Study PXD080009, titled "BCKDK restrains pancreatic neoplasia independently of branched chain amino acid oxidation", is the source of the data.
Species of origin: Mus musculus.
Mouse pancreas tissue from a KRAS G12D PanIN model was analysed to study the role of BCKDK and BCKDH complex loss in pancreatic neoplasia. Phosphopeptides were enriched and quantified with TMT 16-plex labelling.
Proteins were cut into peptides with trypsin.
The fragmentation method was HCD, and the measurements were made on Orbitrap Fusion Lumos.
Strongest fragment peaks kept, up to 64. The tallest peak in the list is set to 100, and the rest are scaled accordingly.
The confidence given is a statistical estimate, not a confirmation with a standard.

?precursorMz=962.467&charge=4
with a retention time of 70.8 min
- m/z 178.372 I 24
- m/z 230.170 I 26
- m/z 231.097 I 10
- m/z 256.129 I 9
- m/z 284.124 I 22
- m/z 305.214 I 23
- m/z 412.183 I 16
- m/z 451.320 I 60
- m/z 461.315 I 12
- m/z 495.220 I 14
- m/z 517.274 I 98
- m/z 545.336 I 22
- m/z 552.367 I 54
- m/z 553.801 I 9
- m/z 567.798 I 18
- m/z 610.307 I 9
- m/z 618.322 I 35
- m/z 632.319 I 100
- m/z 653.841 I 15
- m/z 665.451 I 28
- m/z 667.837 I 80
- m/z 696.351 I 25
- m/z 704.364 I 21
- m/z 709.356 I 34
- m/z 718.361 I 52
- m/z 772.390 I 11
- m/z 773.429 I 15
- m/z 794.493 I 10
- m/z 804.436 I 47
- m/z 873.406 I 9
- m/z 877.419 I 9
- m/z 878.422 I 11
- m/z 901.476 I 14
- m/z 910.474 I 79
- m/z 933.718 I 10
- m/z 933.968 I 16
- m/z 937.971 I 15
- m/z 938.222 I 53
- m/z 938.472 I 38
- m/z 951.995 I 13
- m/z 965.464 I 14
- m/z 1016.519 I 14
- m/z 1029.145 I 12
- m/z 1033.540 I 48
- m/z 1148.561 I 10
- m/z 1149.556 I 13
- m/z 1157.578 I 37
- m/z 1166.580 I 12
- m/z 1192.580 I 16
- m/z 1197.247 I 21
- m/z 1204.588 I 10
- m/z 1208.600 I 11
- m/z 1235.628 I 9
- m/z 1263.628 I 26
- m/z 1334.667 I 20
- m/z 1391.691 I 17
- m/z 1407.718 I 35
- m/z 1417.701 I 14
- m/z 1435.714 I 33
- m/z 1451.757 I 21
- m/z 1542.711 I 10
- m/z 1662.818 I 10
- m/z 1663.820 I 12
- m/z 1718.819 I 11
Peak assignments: 231.097 internal TE, 256.129 internal TPG, 284.124 internal PGE, 305.214 whole tag, 412.183 internal PGEQ, 451.320 y1, 461.315 b1, 517.274 b6²⁺, 545.336 b2-NH3, 552.367 y2, 567.798 b7²⁺, 632.319 b8²⁺, 665.451 y3, 667.837 b9²⁺, 709.356 b10-H2O²⁺, 718.361 b10²⁺, 773.429 b4-NH3, 794.493 y4, 804.436 y13²⁺, 910.474 y15²⁺, 937.971 precursor-H3PO4⁴⁺, 938.222 precursor-H3PO4⁴⁺+i, 938.472 precursor-H3PO4⁴⁺+2i, 951.995 y16-H3PO4²⁺, 965.464 b15-H3PO4²⁺, 1016.519 b6-NH3, 1033.540 b6, 1149.556 b18-H3PO4²⁺, 1157.578 y20-H3PO4²⁺, 1235.628 a8, 1263.628 b8, 1334.667 b9, 1407.718 a10, 1417.701 b10-H2O, 1435.714 b10, 1451.757 y12, 1542.711 b27-H3PO4²⁺, 1718.819 b13
Interpretation: (+304.21)-RTPMQDTEATPGEQT(+79.97)PDRPQSGSGGSELTK(+304.21)
Confidence in the match: high, 99%
PTMs: a TMTpro tag on the N-terminus, phosphorylation on T15 and a TMTpro tag on K30; Elemental formula: C143[13C]14H259N42[15N]4O61PS; Backbone bonds with an ion: 14 of 29; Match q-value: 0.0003; Organism: Mus musculus; Stretches of unproven order: T2-D6, P11-E13, Q14-T15, P16-D17, P19-S26